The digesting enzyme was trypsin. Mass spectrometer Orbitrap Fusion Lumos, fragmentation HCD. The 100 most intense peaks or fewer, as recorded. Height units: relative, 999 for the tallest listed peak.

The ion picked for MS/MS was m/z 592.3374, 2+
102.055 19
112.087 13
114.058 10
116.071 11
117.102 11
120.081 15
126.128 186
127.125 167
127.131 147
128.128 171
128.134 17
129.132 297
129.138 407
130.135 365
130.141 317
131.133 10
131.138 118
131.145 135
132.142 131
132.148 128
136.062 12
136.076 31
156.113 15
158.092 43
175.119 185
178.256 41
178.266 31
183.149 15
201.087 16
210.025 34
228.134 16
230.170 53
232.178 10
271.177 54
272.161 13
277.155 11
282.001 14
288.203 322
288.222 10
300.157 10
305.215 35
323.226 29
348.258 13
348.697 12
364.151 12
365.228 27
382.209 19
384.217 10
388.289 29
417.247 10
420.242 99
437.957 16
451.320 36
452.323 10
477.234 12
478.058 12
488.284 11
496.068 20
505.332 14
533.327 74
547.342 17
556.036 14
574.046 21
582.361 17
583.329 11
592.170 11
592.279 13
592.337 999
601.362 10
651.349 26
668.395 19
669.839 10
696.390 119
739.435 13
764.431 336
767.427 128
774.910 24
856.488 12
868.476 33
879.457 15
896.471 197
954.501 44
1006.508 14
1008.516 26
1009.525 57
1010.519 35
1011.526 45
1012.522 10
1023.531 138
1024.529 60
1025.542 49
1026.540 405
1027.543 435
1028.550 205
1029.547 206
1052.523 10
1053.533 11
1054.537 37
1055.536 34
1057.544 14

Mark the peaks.
y1 +R	175.119
y2 +L	288.203
y3 +E	417.247
y4 +A	488.284
y5 +Y	651.349
y6 +L	764.431
b1 +[TMTpro]-D	420.242
b2 +L	533.327
b3 +Y	696.390
b4 +A	767.427
b5 +E	896.471
y1-NH3	158.092
y2-NH3	271.177
a2	505.332
a3	668.395
a4	739.435
a5	868.476
p-H2O++	583.329
p++	592.337
AE internal	201.087
LY internal	277.155
YAE internal	364.151
LYAE internal	477.234
immonium E	102.055
immonium R-NH3	112.087
immonium Y	136.076
whole tag	305.215
reporter	126.128
reporter	127.125
reporter	127.131
reporter	128.128
reporter	128.134
reporter	129.132
reporter	129.138
reporter	130.135
reporter	130.141
reporter	131.133
reporter	131.138
reporter	131.145
reporter	132.142
reporter	132.148

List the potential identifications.
[TMTpro]-DLYAELR
Match confidence: confident, 99%
Runners-up: none close